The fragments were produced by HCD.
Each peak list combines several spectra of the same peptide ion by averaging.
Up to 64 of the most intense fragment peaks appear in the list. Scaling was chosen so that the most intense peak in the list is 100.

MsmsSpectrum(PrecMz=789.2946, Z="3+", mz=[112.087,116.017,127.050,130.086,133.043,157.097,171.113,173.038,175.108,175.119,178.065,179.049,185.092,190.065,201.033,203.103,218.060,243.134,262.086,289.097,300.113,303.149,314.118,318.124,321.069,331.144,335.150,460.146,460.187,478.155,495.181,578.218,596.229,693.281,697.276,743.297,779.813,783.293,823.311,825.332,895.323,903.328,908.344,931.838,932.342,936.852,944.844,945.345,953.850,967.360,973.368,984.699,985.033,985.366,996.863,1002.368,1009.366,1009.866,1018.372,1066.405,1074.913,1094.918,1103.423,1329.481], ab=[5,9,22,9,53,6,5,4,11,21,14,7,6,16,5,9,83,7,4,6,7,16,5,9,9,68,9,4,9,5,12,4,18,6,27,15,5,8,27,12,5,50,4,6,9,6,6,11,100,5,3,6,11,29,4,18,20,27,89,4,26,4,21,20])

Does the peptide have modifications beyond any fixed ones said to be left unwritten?
Yes, carbamidomethylation on C1, carbamidomethylation on C6, carbamidomethylation on C7, carbamidomethylation on C11, carbamidomethylation on C12, carbamidomethylation on C16 and carbamidomethylation on C17.

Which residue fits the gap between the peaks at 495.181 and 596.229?
Observed difference: 101.048. Matching residue: threonine (T). Residue mass: 101.048.

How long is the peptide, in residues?
Length: 18 residues.

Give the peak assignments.
953.85 [y14²⁺], 1018.37 [y15²⁺], 218.06 [b2], 331.14 [b3], 133.04 [a1], 903.33 [y13²⁺], 985.37 [y7], 823.31 [y12²⁺], 1009.87 [y15-NH3²⁺], 697.28 [y5], 1074.91 [y16²⁺], 1103.42 [y17²⁺], 175.12 [y1], 1009.37 [y15-H2O²⁺], 1329.48 [y10], 596.23 [y4], 303.15 [a3], 190.07 [a2], 743.30 [y11²⁺], 825.33 [y6], 495.18 [y3], 175.11 [internal TT-CO], 945.35 [y14-NH3²⁺], 460.19 [b4], 335.15 [y2], 203.10 [internal TT], 321.07 [internal C[Carbamidomethyl]C[Carbamidomethyl]], 318.12 [y2-NH3], 783.29 [precursor-H2O³⁺], 243.13 [internal LE], 157.10 [internal PS-CO], 185.09 [internal PS], 944.84 [y14-H2O²⁺], 289.10 [internal C[Carbamidomethyl]Q], 967.36 [y7-H2O], 112.09 [immonium R-NH3], 171.11 [internal GL], 478.16 [y3-NH3], 1066.41 [y16-NH3²⁺], 262.09 [internal TC[Carbamidomethyl]], 578.22 [y4-H2O], 1094.92 [y17-NH3²⁺]

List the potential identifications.
#1 C[Carbamidomethyl]GLETC[Carbamidomethyl]C[Carbamidomethyl]RPSC[Carbamidomethyl]C[Carbamidomethyl]QTTC[Carbamidomethyl]C[Carbamidomethyl]R [99%]